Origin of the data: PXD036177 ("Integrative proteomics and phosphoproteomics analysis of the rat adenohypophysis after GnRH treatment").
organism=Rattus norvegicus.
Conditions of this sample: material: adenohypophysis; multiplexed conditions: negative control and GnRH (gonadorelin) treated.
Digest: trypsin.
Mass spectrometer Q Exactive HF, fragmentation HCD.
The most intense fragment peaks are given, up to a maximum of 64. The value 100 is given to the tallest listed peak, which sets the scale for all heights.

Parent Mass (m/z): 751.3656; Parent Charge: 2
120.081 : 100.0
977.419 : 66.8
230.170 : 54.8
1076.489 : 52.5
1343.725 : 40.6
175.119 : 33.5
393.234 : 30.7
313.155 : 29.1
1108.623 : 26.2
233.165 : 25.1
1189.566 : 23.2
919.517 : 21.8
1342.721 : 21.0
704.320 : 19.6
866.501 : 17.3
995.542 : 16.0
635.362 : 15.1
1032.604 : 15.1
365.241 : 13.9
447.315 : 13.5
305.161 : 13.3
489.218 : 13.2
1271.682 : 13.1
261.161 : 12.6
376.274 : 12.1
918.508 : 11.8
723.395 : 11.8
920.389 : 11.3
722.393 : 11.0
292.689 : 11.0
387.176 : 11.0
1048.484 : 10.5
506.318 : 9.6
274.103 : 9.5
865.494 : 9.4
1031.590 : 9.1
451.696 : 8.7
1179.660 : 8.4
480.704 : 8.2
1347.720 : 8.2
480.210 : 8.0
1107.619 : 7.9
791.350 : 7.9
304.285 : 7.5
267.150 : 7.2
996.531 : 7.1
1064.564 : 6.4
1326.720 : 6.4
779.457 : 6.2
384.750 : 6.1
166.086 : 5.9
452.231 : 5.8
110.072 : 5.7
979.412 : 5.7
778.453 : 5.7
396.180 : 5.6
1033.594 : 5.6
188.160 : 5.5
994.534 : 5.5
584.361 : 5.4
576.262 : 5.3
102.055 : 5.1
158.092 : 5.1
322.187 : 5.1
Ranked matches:
1. (tmt)-GEC(cam)QSEGVLFF | 0.99
Modifications: a TMT 6/10/11-plex tag on the N-terminus and carbamidomethylation on C3
Chemical formula: C64[13C]4H101N14[15N]O21S
Calculated mass: 1500.7122 Da
Mass error: +3.0 ppm
Intensity explained: 40%
Bond coverage: 8 of 10
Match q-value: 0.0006
Source protein: Hemopexin (Hpx, P20059)
Species: Rattus norvegicus
Peptide ends: one end was not made by the enzyme
Assignments:
102.055 → imm. E
120.081 → imm. F
166.086 → y1+
230.170 → cleaved tag
274.103 → int. SEG
313.155 → y2+
576.262 → b3+
704.320 → b4+
791.350 → b5+
920.389 → b6+
977.419 → b7+
1048.484 → a8+
1076.489 → b8+
1189.566 → b9+